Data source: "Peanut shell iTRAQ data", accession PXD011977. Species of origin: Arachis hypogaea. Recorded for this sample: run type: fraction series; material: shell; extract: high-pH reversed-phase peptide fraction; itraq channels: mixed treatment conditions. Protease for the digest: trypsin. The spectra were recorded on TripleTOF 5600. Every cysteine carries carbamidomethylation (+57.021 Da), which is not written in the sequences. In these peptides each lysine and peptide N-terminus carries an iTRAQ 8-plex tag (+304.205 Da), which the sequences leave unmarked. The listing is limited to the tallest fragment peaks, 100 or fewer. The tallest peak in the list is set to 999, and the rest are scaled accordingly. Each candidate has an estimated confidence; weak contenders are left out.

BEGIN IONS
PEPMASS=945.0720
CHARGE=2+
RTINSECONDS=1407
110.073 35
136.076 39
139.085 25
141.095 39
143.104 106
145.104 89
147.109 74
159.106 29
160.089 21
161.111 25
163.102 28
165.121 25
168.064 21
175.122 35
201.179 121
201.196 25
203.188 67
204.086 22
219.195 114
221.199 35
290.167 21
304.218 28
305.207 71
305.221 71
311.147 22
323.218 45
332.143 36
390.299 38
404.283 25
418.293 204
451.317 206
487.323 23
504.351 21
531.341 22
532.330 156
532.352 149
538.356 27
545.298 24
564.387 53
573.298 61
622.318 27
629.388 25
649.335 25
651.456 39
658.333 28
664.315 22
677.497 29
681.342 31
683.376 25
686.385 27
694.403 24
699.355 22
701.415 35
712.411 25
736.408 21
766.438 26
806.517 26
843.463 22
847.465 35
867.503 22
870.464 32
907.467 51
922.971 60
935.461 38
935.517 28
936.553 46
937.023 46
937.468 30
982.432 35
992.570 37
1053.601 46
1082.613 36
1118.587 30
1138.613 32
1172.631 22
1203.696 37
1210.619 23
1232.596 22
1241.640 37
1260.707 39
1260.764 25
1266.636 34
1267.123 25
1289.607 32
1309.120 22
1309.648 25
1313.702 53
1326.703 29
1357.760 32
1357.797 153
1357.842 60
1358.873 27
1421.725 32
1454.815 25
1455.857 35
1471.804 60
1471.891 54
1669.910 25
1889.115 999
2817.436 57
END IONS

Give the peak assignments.
1889.115 → precursor+
451.317 → y1+
418.293 → b1+
532.330 → b2+
1357.797 → y10+
936.553 → precursor-NH3++
390.299 → a1+
677.497 → y3+
806.517 → y4+
766.438 → b5-NH3+
1454.815 → y11-NH3+
629.388 → b3+
1260.764 → y9+
504.351 → a2+

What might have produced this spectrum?
INPGPSVNEILK
Estimated probability: 0.98

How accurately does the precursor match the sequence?
The computed m/z is 945.0694; the error is therefore +2.7 ppm.

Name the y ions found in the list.
y1, y3, y4, y9 and y10.